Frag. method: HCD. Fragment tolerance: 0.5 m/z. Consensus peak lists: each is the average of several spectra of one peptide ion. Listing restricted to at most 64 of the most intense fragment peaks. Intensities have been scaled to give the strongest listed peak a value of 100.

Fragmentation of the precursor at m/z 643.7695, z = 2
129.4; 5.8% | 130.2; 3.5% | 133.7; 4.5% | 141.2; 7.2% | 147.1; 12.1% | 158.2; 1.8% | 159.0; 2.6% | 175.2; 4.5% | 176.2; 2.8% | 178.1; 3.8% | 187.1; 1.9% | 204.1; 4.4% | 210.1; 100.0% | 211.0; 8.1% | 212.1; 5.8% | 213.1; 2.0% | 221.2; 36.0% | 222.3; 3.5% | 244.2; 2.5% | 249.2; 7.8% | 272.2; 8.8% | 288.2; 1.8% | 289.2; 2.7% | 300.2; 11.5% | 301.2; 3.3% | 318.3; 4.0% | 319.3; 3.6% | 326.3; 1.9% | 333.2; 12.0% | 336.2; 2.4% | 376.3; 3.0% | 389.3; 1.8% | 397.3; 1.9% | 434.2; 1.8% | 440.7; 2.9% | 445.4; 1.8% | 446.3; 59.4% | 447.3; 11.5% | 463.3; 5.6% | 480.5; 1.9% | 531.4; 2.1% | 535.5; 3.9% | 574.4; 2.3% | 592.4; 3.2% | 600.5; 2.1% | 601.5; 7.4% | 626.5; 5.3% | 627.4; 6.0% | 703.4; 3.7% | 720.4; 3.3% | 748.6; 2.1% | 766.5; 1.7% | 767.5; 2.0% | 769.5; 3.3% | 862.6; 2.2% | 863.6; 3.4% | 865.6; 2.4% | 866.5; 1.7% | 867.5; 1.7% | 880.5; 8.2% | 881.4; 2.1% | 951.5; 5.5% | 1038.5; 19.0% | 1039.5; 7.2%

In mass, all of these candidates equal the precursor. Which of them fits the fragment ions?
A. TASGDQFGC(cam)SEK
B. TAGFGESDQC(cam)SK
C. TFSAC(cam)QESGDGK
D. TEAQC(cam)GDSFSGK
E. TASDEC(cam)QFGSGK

Candidate C: TFSAC(cam)QESGDGK.

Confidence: confident, 99%
Peak identities: 147.1 = y1, 204.1 = y2, 221.2 = a2, 249.2 = b2, 318.3 = b3-H2O, 336.2 = b3, 376.3 = y4, 446.3 = y5-NH3, 447.3 = y5-NH3 M+1, 463.3 = y5, 574.4 = y6-H2O, 592.4 = y6, 703.4 = y7-NH3, 720.4 = y7, 880.5 = y8, 881.4 = y8 M+1, 1038.5 = y10, 1039.5 = y10 M+1